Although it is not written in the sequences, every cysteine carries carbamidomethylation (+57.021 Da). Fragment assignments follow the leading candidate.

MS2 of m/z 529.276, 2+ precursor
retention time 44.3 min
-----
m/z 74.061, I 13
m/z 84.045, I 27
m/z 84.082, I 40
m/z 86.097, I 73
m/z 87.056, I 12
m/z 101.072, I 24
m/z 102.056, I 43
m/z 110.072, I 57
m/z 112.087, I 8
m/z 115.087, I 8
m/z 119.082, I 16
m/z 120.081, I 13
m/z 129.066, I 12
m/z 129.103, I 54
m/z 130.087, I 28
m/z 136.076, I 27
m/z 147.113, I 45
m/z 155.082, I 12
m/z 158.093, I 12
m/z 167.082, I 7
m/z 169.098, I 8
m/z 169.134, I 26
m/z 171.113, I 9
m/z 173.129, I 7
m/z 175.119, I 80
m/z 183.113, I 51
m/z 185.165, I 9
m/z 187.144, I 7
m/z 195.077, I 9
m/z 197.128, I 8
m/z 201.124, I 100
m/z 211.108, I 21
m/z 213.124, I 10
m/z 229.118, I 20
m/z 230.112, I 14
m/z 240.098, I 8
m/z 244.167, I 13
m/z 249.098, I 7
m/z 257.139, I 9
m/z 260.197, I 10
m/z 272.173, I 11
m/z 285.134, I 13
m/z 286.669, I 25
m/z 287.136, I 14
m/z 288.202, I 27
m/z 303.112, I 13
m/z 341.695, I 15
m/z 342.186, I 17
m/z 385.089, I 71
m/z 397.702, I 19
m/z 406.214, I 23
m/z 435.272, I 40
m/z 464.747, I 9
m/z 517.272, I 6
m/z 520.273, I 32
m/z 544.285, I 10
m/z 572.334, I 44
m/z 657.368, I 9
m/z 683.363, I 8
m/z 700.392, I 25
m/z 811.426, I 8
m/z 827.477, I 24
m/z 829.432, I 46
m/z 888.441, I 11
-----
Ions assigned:
y1 +R	175.119
y2 +L	288.202
y3 +F	435.272
y4 +H	572.334
y4++	286.669
y5 +Q	700.392
y6 +E	829.432
y7++ +V	464.747
b2 +EV	229.118
y1-NH3	158.093
y5-NH3	683.363
y5-NH3++	342.186
y6-H2O	811.426
y6-H2O++	406.214
b2-H2O	211.108
a1	102.056
a2	201.124
precursor-H2O++	520.273
HF-CO internal	257.139
HF internal	285.134
E-H2O immonium	84.045
L/I immonium	86.097
Q immonium	101.072
H immonium	110.072
R-NH3 immonium	112.087
F immonium	120.081
Top candidate: EVEQHFLR - 99%
Calculated mass: 1056.5352 Da
Backbone bonds with an ion: 7 of 7
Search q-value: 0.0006
Order taken from the database: none

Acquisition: Organisms in this study: Caenorhabditis elegans and Homo sapiens. The peptides come from proteins digested with trypsin. Instrument = Q Exactive HF; fragmentation = HCD.